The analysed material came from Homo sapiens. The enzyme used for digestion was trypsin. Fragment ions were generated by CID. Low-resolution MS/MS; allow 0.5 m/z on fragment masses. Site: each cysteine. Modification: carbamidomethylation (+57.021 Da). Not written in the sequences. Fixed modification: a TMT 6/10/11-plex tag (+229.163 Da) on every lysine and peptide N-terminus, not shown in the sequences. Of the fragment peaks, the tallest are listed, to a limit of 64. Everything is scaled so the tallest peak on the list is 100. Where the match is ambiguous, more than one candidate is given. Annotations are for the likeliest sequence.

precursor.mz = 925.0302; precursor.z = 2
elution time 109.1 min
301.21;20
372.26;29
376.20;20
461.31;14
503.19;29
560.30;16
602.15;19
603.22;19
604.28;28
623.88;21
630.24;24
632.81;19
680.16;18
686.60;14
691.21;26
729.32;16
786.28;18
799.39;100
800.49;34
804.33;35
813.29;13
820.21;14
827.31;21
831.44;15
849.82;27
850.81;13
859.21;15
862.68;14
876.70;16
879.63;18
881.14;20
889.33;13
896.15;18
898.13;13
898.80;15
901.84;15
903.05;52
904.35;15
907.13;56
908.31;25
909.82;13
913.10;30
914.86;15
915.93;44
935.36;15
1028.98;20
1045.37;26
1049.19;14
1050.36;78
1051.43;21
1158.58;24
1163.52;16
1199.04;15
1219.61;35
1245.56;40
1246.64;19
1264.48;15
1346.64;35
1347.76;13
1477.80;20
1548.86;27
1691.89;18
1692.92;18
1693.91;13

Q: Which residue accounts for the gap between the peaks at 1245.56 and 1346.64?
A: Between the peaks lies a gap of 101.08, matching threonine (T), for which the residue mass is 101.05.

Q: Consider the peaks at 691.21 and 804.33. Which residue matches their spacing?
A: The spacing comes out at 113.12. That corresponds to leucine or isoleucine (L/I), residue mass 113.08.

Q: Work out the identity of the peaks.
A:
799.39,y7
1045.37,y9
1158.58,y10
1245.56,y11
1346.64,y12
1477.80,y13
1548.86,y14
301.21,b1
372.26,b2
503.19,b3
604.28,b4
691.21,b5
804.33,b6
935.36,b7
1050.36,b8
1163.52,b9
1264.48,b10
786.28,b6-H2O
915.93,precursor-H2O++
800.49,y7 M+1
1051.43,b8 M+1
1246.64,y11 M+1
1347.76,y12 M+1

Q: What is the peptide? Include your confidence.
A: AAMTSLMDLTLLLAR (very strong, 99%)

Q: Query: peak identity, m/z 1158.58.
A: m/z 1158.58 = y10; the last 10 residues (LMDLTLLLAR), charge 1+.

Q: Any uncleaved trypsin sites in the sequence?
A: No site was missed.

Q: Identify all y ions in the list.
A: y7, y9, y10, y11, y12, y13 and y14.

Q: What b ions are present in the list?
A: b1, b2, b3, b4, b5, b6, b7, b8, b9 and b10.